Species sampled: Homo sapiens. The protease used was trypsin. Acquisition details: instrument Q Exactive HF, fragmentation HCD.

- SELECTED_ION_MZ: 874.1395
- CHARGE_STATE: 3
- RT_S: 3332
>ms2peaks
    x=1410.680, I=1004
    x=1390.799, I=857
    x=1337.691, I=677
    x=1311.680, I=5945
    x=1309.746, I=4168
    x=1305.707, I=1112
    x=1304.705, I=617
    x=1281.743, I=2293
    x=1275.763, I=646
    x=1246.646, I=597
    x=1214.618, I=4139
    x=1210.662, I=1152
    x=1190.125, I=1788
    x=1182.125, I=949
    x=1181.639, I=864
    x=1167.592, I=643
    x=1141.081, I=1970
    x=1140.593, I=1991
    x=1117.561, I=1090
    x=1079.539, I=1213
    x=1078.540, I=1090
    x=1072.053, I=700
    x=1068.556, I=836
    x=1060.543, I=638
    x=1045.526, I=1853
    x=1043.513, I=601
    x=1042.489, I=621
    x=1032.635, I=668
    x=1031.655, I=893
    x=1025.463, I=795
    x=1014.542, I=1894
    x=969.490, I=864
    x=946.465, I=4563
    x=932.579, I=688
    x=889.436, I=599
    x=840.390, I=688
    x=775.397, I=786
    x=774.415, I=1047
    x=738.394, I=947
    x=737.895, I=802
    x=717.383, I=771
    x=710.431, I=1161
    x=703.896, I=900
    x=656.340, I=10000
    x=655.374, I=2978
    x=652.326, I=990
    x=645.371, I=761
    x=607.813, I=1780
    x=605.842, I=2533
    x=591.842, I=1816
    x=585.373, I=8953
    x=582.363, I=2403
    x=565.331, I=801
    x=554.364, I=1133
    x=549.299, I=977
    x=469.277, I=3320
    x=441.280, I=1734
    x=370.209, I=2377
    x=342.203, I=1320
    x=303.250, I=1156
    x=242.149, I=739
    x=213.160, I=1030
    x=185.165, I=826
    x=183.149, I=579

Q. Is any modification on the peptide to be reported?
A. No modifications to list.

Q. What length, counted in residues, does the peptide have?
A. 22 residues in total.

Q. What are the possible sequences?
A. KIVHDYRQGIVPPGLTENELWR
Conf.: very strong

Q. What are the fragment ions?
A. 1060.543: y8, 1117.561: y9, 1214.618: y10, 607.813: y10++, 1311.680: y11, 656.340: y11++, 1014.542: y17++, 1072.053: y18++, 1140.593: y19++, 1190.125: y20++, 1246.646: y21++, 549.299: b9++, 1210.662: b10, 605.842: b10++, 1309.746: b11, 655.374: b11++, 703.896: b12++, 1043.513: y8-NH3, 738.394: b6-H2O, 1281.743: a11, 185.165: internal-IV-CO, 213.160: internal-IV